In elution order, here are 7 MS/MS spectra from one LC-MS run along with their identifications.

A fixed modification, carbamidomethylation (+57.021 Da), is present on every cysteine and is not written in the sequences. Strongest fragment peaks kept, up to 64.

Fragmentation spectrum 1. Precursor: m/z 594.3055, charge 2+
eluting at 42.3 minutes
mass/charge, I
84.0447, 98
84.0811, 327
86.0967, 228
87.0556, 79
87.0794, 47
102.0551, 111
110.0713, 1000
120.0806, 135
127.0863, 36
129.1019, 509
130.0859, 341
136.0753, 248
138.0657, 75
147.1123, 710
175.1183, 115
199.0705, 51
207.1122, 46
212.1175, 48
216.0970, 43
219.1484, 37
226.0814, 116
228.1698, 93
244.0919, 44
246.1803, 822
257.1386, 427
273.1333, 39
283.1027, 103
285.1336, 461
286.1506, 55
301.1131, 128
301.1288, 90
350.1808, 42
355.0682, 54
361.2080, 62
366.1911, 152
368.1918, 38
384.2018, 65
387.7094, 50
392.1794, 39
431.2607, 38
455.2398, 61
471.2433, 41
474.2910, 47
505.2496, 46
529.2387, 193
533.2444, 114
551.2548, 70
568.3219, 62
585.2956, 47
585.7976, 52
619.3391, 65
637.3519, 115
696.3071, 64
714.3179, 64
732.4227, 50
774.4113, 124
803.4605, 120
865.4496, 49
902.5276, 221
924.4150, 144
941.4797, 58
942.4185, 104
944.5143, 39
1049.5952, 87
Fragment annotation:
147.1123: y1
246.1803: y2
361.2080: y3
474.2910: y4
637.3519: y5
774.4113: y6
387.7094: y6++
944.5143: y8
244.0919: b2
301.1131: b3
551.2548: b5
714.3179: b6
129.1019: y1-H2O
130.0859: y1-NH3
228.1698: y2-H2O
619.3391: y5-H2O
226.0814: b2-H2O
283.1027: b3-H2O
533.2444: b5-H2O
696.3071: b6-H2O
924.4150: b8-H2O
102.0551: a1
216.0970: a2
585.2956: parent-H2O++
273.1333: HY-CO internal
301.1288: HY internal
392.1794: YID internal
529.2387: HYID internal
84.0447: immonium E-H2O
84.0811: immonium K-NH3
86.0967: immonium L/I
87.0556: immonium N
110.0713: immonium H
136.0753: immonium Y
585.7976: parent-H2O++ isotope
Likeliest peptide: ENGIHYIDVK
Estimated confidence: very high, 99%
Chemical formula: C53H82N14O17
Share of listed intensity explained: 69%
Bond coverage: 8 of 9
Precursor neutral mass: 1186.596 Da
Apparently also in the isolation window: HFVALSTNAVK (2+), giving b2 285.1336, b3 384.2018, y4 431.2607, b4 455.2398, b5 568.3219, y7 732.4227, y8 803.4605, y9 902.5276, b9 941.4797, y10 1049.5952

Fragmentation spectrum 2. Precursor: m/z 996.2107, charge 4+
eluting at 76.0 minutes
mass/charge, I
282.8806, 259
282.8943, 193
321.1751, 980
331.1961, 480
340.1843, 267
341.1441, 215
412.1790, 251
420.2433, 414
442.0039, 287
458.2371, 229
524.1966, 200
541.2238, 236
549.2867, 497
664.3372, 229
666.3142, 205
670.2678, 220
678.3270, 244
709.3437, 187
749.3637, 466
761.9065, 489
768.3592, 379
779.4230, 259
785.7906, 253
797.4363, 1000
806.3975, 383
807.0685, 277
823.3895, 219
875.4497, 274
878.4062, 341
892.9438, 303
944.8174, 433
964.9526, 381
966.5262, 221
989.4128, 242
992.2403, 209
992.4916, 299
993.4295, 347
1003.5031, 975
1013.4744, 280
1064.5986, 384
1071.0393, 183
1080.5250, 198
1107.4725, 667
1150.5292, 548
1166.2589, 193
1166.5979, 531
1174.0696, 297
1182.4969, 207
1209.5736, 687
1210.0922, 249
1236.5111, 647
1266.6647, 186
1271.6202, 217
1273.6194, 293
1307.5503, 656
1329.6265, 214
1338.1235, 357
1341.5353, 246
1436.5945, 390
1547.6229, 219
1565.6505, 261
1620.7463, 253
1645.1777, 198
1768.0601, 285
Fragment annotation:
321.1751: y3
420.2433: y4
549.2867: y5
678.3270: y6
749.3637: y7
878.4062: y8
993.4295: y9
1107.4725: y10
1236.5111: y11
1307.5503: y12
1436.5945: y13
1565.6505: y14
797.4363: b7
1064.5986: b10
761.9065: b14++
1003.5031: b18++
806.3975: b22+++
1273.6194: b23++
1338.1235: b24++
1547.6229: y14-H2O
779.4230: b7-H2O
1329.6265: b24-NH3++
340.1843: EPI internal
341.1441: PEN internal
412.1790: PENA internal
541.2238: PENAE internal
670.2678: PENAEE internal
Likeliest peptide: KEPIESIPAVSNKEPEQEPENAEEAENDEAEEVSSK
Estimated confidence: high, 90%
Chemical formula: C165H261N43O71
Share of listed intensity explained: 53%
Bond coverage: 16 of 35
Precursor neutral mass: 3980.814 Da

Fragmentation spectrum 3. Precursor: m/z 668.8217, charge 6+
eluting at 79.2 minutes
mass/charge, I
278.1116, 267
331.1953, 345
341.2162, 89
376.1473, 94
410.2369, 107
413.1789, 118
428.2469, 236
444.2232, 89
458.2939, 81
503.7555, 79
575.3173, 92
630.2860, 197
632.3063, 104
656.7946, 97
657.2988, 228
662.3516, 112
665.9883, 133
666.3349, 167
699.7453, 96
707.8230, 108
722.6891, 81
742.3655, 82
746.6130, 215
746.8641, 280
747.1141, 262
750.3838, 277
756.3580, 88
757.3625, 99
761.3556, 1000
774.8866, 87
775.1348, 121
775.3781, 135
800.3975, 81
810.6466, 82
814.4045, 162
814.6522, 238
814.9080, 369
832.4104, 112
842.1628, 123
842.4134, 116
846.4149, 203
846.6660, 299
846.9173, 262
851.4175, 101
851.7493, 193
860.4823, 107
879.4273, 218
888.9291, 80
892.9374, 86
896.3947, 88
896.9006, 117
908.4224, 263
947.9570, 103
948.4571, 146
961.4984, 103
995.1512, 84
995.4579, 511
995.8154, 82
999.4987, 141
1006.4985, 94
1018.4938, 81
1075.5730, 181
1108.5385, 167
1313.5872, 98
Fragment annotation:
331.1953: y3
666.3349: y12++
750.3838: y14++
814.9080: y15++
879.4273: y16++
947.9570: y17++
632.3063: y17+++
665.9883: y18+++
722.6891: y20+++
832.4104: y23+++
851.4175: y24+++
995.1512: y28+++
278.1116: b3
413.1789: SNPN internal
851.7493: y24+++ isotope
948.4571: y17++ isotope
Likeliest peptide: GYGYGQGAGTLSTDKGESLGITHEEPAPHRPTSNPNPSK
Estimated confidence: high, 85%
Chemical formula: C171H263N51O61
Share of listed intensity explained: 26%
Bond coverage: 12 of 38
Precursor neutral mass: 4006.887 Da

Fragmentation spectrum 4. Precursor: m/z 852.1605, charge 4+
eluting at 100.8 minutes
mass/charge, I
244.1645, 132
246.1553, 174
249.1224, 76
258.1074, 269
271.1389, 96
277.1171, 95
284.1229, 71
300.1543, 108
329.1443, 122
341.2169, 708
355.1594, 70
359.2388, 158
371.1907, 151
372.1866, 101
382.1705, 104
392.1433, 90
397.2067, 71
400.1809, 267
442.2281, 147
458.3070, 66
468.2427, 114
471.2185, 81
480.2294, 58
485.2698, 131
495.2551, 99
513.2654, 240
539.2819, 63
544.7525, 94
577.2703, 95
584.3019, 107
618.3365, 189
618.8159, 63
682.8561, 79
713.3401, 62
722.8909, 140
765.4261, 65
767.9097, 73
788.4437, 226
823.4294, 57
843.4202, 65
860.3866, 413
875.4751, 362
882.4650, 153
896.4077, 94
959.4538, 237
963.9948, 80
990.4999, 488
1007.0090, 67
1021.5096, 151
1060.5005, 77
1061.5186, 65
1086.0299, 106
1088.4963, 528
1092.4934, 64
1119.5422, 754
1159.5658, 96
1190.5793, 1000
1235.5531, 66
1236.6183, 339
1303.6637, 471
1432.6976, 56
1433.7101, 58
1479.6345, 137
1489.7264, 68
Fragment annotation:
244.1645: y2
341.2169: y3
765.4261: y7
1236.6183: y12
618.8159: y12++
682.8561: y13++
767.9097: y15++
882.4650: y17++
963.9948: y18++
1021.5096: y19++
1086.0299: y20++
1159.5658: y21++
577.2703: b5
860.3866: b8
959.4538: b9
480.2294: b9++
1088.4963: b10
544.7525: b10++
1235.5531: b11
1479.6345: b13
823.4294: y16-NH3++
1060.5005: a10
284.1229: PAD internal
392.1433: FED internal
Likeliest peptide: SGFERPADVEFEDYTQGIKPATSDSSLHPPK
Estimated confidence: high, 90%
Chemical formula: C150H225N39O52
Share of listed intensity explained: 36%
Bond coverage: 14 of 30
Precursor neutral mass: 3404.613 Da
Apparently also in the isolation window: AAAGELAEDSGLCVLAR (2+), giving y2 246.1553, b4 271.1389, y3 359.2388, b5 400.1809, y4 458.3070, b6 513.2654, b7 584.3019, y5 618.3365, b8 713.3401, y7 788.4437, y8 875.4751, y9 990.4999, y10 1119.5422, y11 1190.5793, y12 1303.6637, y13 1432.6976, y14 1489.7264

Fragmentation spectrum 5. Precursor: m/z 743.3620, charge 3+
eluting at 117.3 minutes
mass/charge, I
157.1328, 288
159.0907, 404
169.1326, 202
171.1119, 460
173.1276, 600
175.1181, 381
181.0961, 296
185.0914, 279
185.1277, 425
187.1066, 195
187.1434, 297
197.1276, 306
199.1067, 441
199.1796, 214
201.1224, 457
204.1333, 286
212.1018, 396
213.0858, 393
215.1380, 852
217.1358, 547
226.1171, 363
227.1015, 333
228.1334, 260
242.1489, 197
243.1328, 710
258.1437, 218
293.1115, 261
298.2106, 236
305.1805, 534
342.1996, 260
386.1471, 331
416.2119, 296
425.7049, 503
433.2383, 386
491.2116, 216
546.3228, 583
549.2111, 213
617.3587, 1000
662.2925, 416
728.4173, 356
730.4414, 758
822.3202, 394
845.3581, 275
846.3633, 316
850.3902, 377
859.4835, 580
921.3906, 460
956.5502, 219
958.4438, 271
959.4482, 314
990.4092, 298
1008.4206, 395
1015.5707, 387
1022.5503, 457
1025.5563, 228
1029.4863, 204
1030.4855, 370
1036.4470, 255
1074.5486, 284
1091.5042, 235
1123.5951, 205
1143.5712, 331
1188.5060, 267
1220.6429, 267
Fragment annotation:
204.1333: y2
305.1805: y3
433.2383: y4
546.3228: y5
617.3587: y6
730.4414: y7
859.4835: y8
1022.5503: y9
1123.5951: y10
1220.6429: y11
549.2111: b4
662.2925: b5
822.3202: b6
921.3906: b7
1008.4206: b8
187.1066: y2-NH3
416.2119: y4-NH3
990.4092: b8-H2O
1188.5060: b10-H2O
298.2106: LAL internal
386.1471: PQC internal
491.2116: PTYE internal
Likeliest peptide: YPQCLCVSPTYELALQTGK
Estimated confidence: very high, 99%
Chemical formula: C98H154N24O31S2
Share of listed intensity explained: 37%
Bond coverage: 14 of 18
Precursor neutral mass: 2227.064 Da

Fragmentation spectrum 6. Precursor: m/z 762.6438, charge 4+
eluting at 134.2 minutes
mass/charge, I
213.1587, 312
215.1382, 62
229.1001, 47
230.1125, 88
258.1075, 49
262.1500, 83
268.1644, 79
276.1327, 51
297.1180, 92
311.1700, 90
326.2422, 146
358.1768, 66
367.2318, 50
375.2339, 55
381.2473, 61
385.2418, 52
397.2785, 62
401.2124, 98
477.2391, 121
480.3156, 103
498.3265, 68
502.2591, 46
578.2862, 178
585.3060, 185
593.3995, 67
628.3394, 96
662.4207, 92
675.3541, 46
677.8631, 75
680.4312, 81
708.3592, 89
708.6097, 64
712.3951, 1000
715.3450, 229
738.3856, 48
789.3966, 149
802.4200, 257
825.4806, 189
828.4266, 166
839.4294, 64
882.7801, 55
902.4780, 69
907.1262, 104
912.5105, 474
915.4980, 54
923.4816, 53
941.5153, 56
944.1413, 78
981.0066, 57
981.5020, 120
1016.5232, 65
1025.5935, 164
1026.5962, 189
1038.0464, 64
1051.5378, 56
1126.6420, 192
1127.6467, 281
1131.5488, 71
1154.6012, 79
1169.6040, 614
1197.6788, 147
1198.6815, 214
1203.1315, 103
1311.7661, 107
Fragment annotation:
262.1500: y2
477.2391: y5
578.2862: y6
715.3450: y7
358.1768: y7++
828.4266: y8
941.5153: y9
1169.6040: y11
585.3060: y11++
677.8631: y13++
981.0066: y18++
1154.6012: y21++
1203.1315: y22++
802.4200: y22+++
907.1262: y25+++
311.1700: b3-H2O
1016.5232: parent+++
981.5020: y18++ isotope
Likeliest peptide: VTQGQEPPHLMSLFQGKPMIIHTGGTSR
Estimated confidence: high, 90%
Chemical formula: C133H215N39O39S2
Share of listed intensity explained: 31%
Bond coverage: 12 of 27
Precursor neutral mass: 3046.546 Da

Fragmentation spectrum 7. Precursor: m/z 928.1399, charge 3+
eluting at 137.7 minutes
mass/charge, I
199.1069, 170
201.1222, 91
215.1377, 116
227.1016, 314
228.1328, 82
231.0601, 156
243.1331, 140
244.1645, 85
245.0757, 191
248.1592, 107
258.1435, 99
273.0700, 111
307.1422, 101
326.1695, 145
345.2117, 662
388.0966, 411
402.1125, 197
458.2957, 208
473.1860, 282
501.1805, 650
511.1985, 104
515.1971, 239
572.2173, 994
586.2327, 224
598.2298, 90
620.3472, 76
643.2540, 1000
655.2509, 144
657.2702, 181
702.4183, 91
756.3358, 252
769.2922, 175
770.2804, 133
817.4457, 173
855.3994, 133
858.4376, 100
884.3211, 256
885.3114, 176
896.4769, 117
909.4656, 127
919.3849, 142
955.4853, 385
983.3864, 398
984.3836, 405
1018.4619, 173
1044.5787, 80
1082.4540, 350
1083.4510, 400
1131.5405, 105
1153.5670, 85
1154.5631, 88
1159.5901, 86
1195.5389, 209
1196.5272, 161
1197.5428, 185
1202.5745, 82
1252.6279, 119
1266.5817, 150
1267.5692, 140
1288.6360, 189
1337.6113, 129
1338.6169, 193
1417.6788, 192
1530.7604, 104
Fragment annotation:
248.1592: y2
345.2117: y3
458.2957: y4
702.4183: y6
817.4457: y7
1044.5787: y9
1159.5901: y10
1288.6360: y11
1417.6788: y12
1530.7604: y13
243.1331: b2
1153.5670: b10
1252.6279: b11
909.4656: b8-H2O
215.1377: a2
1154.5631: b10 isotope
Likeliest peptide: ELKIEGEQPEVLEEDNLDLMLPTK
Estimated confidence: very high, 99%
Chemical formula: C121H200N28O44S
Share of listed intensity explained: 19%
Bond coverage: 12 of 23
Precursor neutral mass: 2781.398 Da

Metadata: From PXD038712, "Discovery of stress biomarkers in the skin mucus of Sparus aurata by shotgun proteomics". Organism: Sparus aurata. Conditions of this sample: material: skin mucus; treatment: hypoxia. The proteins were cleaved with trypsin. Instrument used: Q Exactive.